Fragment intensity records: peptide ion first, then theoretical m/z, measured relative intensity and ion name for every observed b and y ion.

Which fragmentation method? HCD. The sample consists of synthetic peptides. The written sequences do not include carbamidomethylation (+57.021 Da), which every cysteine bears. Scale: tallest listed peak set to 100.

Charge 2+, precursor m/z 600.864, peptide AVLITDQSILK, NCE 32
(147.113,7.1) y1
(171.113,48.8) b2
(260.197,6.5) y2
(284.197,47.2) b3
(373.281,2.8) y3
(397.281,3.2) b4
(402.727,1.2) y7²⁺
(459.269,1.3) y8²⁺
(460.313,5.9) y4
(498.329,0.5) b5
(515.811,1.4) y9²⁺
(588.372,10.8) y5
(703.398,15.3) y6
(804.446,100.0) y7
(828.446,0.4) b8
(917.530,46.8) y8
(1030.614,36.6) y9

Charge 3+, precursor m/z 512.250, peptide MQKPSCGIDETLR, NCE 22
(175.119,3.7) y1
(260.106,27.8) b2
(286.647,0.3) b5²⁺
(288.203,2.9) y2
(317.164,6.5) y5²⁺
(366.662,7.2) b6²⁺
(373.706,4.2) y6²⁺
(388.201,3.1) b3
(389.251,12.1) y3
(395.173,11.6) b7²⁺
(402.217,1.3) y7²⁺
(451.715,17.8) b8²⁺
(482.232,4.8) y8²⁺
(509.228,14.8) b9²⁺
(518.293,19.8) y4
(525.748,0.6) y9²⁺
(572.286,2.2) b5
(573.750,2.3) b10²⁺
(574.274,19.8) y10²⁺
(624.273,0.6) b11²⁺
(633.320,87.2) y5
(638.322,100.0) y11²⁺
(702.351,54.9) y12²⁺
(732.317,2.4) b6
(746.404,5.8) y6
(789.338,14.1) b7
(803.426,11.0) y7
(902.422,3.2) b8
(963.456,0.6) y8
(1017.449,0.7) b9
(1050.488,0.8) y9
(1147.541,5.9) y10

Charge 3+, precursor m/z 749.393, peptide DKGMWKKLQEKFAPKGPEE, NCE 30
(148.060,80.9) y1
(244.129,29.2) b2
(374.156,42.1) y3
(431.177,34.2) y4
(501.766,15.2) y9²⁺
(622.826,30.6) b10²⁺
(656.325,100.0) y6
(686.859,52.7) y12²⁺
(686.874,52.7) b11²⁺
(727.362,66.8) y7
(760.408,30.3) b12²⁺
(795.927,42.9) b13²⁺
(814.954,27.4) y14²⁺
(874.430,64.1) y8
(907.994,47.1) y15²⁺
(908.501,60.9) b15²⁺
(937.011,20.0) b16²⁺
(1002.025,83.2) y17²⁺
(1002.525,94.8) y9

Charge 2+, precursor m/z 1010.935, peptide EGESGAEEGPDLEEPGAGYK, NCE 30
(147.113,3.7) y1
(187.071,5.2) b2
(310.176,3.4) y2
(316.114,8.3) b3
(367.198,12.0) y3
(403.146,1.8) b4
(438.235,4.1) y4
(460.167,2.1) b5
(495.256,4.5) y5
(531.205,9.6) b6
(588.283,1.7) y11²⁺
(592.309,100.0) y6
(616.793,1.8) y12²⁺
(660.247,6.8) b7
(681.315,0.7) y13²⁺
(721.352,17.9) y7
(745.836,0.7) y14²⁺
(781.354,0.8) y15²⁺
(789.290,5.1) b8
(846.311,2.7) b9
(850.394,13.5) y8
(853.381,1.0) y17²⁺
(963.478,10.1) y9
(1058.391,1.5) b11
(1078.505,2.4) y10
(1171.475,1.3) b12
(1175.558,22.6) y11
(1232.579,43.9) y12
(1300.518,1.5) b13
(1361.622,18.5) y13
(1429.560,1.5) b14
(1490.665,12.8) y14
(1561.702,3.5) y15
(1618.723,4.3) y16
(1705.755,1.4) y17

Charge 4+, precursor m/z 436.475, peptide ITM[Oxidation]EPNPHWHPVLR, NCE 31
(175.119,33.9) y1
(215.139,20.3) b2
(242.666,37.0) y4²⁺
(288.203,13.8) y2
(347.863,10.0) y8³⁺
(387.271,17.2) y3
(404.235,15.2) y6²⁺
(418.228,16.1) y10³⁺
(472.764,39.7) y7²⁺
(484.324,100.0) y4
(491.217,2.6) b4
(510.254,4.1) y12³⁺
(521.291,82.4) y8²⁺
(578.312,5.0) y9²⁺
(621.383,59.6) y5
(626.839,71.2) y10²⁺
(691.360,8.7) y11²⁺
(764.878,3.9) y12²⁺
(807.462,61.6) y6
(944.521,11.8) y7
(1041.574,20.5) y8

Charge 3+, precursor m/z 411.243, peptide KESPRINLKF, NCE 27
(166.086,100.0) y1
(258.145,3.4) b2
(294.181,13.3) y2
(299.669,1.7) b5²⁺
(345.177,1.3) b3
(356.211,1.7) b6²⁺
(407.265,1.5) y3
(413.233,18.7) b7²⁺
(444.277,7.6) y7²⁺
(469.775,28.8) b8²⁺
(487.793,38.1) y8²⁺
(521.308,1.9) y4
(533.822,30.2) b9²⁺
(552.314,55.6) y9²⁺
(598.331,0.6) b5
(634.392,0.9) y5
(711.415,0.4) b6
(825.458,5.4) b7
(887.546,1.7) y7
(938.542,20.3) b8

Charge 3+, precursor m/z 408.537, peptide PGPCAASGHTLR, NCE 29
(155.081,57.6) b2
(175.119,24.5) y1
(263.658,41.0) y4²⁺
(288.203,17.1) y2
(292.169,12.5) y5²⁺
(335.685,23.6) y6²⁺
(371.204,15.0) y7²⁺
(389.251,82.2) y3
(406.722,24.0) y8²⁺
(412.165,22.9) b4
(418.179,11.2) b9²⁺
(468.703,5.4) b10²⁺
(483.202,31.7) b5
(486.738,49.1) y9²⁺
(525.245,3.4) b11²⁺
(535.264,90.5) y10²⁺
(554.239,17.1) b6
(563.775,100.0) y11²⁺
(583.331,40.6) y5
(670.363,71.0) y6
(698.293,11.1) b8
(741.400,61.9) y7
(812.437,52.1) y8
(972.468,32.2) y9

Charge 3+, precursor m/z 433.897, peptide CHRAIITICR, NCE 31
(175.119,21.8) y1
(227.603,13.4) b3²⁺
(263.121,23.4) b4²⁺
(298.097,4.7) b2
(319.663,22.5) b5²⁺
(335.150,25.5) y2
(376.205,5.7) b6²⁺
(426.729,1.7) b7²⁺
(448.234,30.4) y3
(454.198,8.5) b3
(501.797,13.9) y8²⁺
(525.235,30.1) b4
(549.281,100.0) y4
(570.327,22.2) y9²⁺
(638.319,38.5) b5
(662.365,37.2) y5
(751.403,5.6) b6
(775.449,3.6) y6
(846.487,1.9) y7

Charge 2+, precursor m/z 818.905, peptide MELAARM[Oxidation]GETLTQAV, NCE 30
(118.086,30.7) y1
(189.123,22.8) y2
(261.090,100.0) b2
(317.182,29.2) y3
(374.174,41.6) b3
(418.230,21.3) y4
(445.212,14.8) b4
(503.228,13.4) b9²⁺
(516.249,5.1) b5
(553.752,66.7) b10²⁺
(596.803,5.7) y11²⁺
(610.294,13.4) b11²⁺
(660.818,45.6) b12²⁺
(672.350,15.6) b6
(724.847,21.3) b13²⁺
(760.366,38.5) b14²⁺
(876.407,6.8) b8
(1005.449,47.1) b9
(1106.497,53.0) b10
(1121.562,6.8) y10
(1192.599,17.6) y11
(1219.581,81.5) b11
(1263.636,9.2) y12
(1320.629,60.2) b12
(1448.687,9.6) b13

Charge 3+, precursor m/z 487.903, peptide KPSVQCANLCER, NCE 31
(157.097,1.1) b3²⁺
(175.119,22.6) y1
(226.155,15.6) b2
(232.600,2.4) y3²⁺
(270.661,20.3) b5²⁺
(289.142,6.0) y4²⁺
(304.162,21.1) y2
(313.187,2.4) b3
(350.676,11.1) b6²⁺
(386.195,2.7) b7²⁺
(412.255,28.0) b4
(443.216,3.5) b8²⁺
(464.192,76.9) y3
(499.758,3.5) b9²⁺
(540.314,48.1) b5
(577.276,61.1) y4
(644.295,1.1) b11²⁺
(691.319,100.0) y5
(700.345,26.9) b6
(762.356,20.8) y6
(771.382,14.6) b7
(885.425,16.5) b8
(922.387,9.9) y7
(998.509,2.1) b9